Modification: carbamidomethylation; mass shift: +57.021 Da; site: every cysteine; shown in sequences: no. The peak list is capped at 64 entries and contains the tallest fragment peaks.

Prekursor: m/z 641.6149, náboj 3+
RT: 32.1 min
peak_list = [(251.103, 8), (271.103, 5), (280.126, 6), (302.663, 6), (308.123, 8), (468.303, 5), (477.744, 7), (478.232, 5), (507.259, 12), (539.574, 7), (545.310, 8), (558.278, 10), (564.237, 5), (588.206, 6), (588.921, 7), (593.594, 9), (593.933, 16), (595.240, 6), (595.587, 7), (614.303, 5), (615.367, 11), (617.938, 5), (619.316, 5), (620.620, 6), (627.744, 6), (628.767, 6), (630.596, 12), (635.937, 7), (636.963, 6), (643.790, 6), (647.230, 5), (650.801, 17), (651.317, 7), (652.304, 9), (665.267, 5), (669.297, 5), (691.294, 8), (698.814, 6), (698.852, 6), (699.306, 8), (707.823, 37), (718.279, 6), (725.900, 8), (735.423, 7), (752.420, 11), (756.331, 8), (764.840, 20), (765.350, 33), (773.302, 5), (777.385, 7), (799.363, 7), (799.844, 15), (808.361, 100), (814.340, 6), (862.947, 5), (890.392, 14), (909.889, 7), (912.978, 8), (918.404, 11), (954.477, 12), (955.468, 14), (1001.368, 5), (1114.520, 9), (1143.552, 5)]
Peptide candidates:
1) SGYSNNWCSDHFIHAK - firm
Formula: C84H115N25O26S; Bond coverage: 10 of 15; Precursor neutral mass: 1921.823 Da; Residues whose order the peaks leave open: S9-D10, F12-K16
Matched peaks:
- 615.37: y5
- 752.42: y6
- 954.48: y8
- 477.74: y8^2+
- 1114.52: y9
- 650.80: y10^2+
- 707.82: y11^2+
- 764.84: y12^2+
- 808.36: y13^2+
- 593.59: y14^3+
- 918.40: y15^2+
- 308.12: b3
- 698.81: y11-H2O^2+
- 699.31: y11-NH3^2+
- 756.33: y12-NH3^2+
- 799.36: y13-H2O^2+
- 799.84: y13-NH3^2+
- 909.89: y15-NH3^2+
- 280.13: a3
- 635.94: p-NH3^3+
- 251.10: int. YS
- 593.93: y14^3+ iso1

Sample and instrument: The sample derives from Adineta vaga. Protease: trypsin. Mass spectrometer used: timsTOF Pro.